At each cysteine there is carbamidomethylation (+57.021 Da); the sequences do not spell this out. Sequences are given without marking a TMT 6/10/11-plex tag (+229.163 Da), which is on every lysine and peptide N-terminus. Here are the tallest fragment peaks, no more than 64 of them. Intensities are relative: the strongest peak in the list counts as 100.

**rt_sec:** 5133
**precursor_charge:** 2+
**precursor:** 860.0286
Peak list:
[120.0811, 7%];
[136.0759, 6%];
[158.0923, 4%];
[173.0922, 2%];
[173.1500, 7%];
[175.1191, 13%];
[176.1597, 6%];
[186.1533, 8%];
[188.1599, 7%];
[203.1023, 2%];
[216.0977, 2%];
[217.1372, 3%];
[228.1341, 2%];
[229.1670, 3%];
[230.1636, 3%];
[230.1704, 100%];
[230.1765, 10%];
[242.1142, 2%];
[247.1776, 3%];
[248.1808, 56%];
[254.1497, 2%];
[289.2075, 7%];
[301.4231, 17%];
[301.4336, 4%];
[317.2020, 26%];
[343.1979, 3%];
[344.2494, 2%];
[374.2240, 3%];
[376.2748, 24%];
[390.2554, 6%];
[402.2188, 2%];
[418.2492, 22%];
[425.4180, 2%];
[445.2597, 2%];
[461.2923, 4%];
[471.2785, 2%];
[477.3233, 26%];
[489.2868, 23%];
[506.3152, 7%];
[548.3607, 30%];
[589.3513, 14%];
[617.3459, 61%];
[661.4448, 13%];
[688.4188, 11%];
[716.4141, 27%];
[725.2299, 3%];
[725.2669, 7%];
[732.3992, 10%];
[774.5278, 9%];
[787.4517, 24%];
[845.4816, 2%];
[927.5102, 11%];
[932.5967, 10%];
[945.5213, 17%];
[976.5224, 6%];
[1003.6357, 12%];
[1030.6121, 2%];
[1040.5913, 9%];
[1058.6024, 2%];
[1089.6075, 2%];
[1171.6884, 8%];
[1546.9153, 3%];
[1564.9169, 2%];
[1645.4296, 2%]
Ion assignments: 173.0922 is internal TA; 228.1341 is internal QV; 230.1704 is intact tag; 289.2075 is a1+; 317.2020 is b1+; 343.1979 is internal AASL; 376.2748 is y1+; 390.2554 is a2+; 418.2492 is b2+; 461.2923 is a3+; 471.2785 is b3-H2O+; 477.3233 is y2+; 489.2868 is b3+; 548.3607 is y3+; 589.3513 is a4+; 617.3459 is b4+; 661.4448 is y4+; 688.4188 is a5+; 716.4141 is b5+; 774.5278 is y5+; 787.4517 is b6+; 927.5102 is b8-H2O+; 932.5967 is y7+; 945.5213 is b8+; 1003.6357 is y8+; 1030.6121 is a9+; 1040.5913 is b9-H2O+; 1058.6024 is b9+; 1171.6884 is b10+
Leading candidate: STAQVAASLLATK (confident)
Calculated monoisotopic mass: 1718.0344 Da
Bond coverage: 11 of 12
Organism: Mus musculus

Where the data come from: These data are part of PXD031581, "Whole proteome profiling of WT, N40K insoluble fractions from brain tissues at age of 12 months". Sample from Mus musculus. Conditions of this sample: run type: fraction series; material: hippocampus; time: 12 months of age; extract: RIPA-insoluble fraction (8 M urea, 2% SDS); tmt mix: wild type and N40K transgenic; fraction: 29. Cleavage enzyme: trypsin. Precursors were fragmented using HCD; instrument: Q Exactive HF.